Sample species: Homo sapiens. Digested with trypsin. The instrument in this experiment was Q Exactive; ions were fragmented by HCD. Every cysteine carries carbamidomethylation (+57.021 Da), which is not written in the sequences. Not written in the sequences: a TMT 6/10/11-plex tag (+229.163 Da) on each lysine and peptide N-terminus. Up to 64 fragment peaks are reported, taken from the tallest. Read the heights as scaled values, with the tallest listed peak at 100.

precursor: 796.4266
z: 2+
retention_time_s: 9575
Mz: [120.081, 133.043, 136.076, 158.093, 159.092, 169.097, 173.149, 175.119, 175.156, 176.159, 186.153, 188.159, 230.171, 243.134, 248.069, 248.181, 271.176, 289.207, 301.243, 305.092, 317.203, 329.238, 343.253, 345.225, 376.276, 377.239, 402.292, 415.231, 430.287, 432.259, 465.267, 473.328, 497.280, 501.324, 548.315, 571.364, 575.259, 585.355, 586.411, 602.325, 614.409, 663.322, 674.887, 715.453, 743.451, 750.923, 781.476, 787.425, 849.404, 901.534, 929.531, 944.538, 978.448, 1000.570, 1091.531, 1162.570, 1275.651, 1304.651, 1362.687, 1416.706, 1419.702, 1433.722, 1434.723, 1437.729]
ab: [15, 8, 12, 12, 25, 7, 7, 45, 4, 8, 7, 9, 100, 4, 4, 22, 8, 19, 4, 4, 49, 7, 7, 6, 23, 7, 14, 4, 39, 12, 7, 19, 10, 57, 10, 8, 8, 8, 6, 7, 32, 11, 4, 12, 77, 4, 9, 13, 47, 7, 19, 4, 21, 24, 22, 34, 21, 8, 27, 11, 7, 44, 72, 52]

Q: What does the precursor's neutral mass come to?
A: (m/z − 1.00728) × 2 = 1590.839 Da.

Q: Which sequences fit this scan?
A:
#1 SLALEWACSGIR [99%]

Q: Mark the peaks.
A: 133.043 [immonium C(cam)], 158.093 [y1-NH3], 159.092 [immonium W], 175.119 [y1], 230.171 [cleaved tag], 243.134 [int(LE)], 248.069 [int(CS)], 271.176 [y2-NH3], 289.207 [a1], 305.092 [int(CSG)], 317.203 [b1], 345.225 [y3], 402.292 [a2], 415.231 [y4-NH3], 430.287 [b2], 432.259 [y4], 473.328 [a3], 501.324 [b3], 575.259 [y5-NH3], 586.411 [a4], 614.409 [b4], 663.322 [y6], 715.453 [a5], 743.451 [b5], 787.425 [precursor-H2O++], 849.404 [y7], 901.534 [a6], 929.531 [b6], 978.448 [y8], 1000.570 [b7], 1091.531 [y9], 1162.570 [y10], 1275.651 [y11], 1304.651 [b10]

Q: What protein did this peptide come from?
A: Peroxisomal trans-2-enoyl-CoA reductase (PECR, Q9BY49), residues 184 to 195.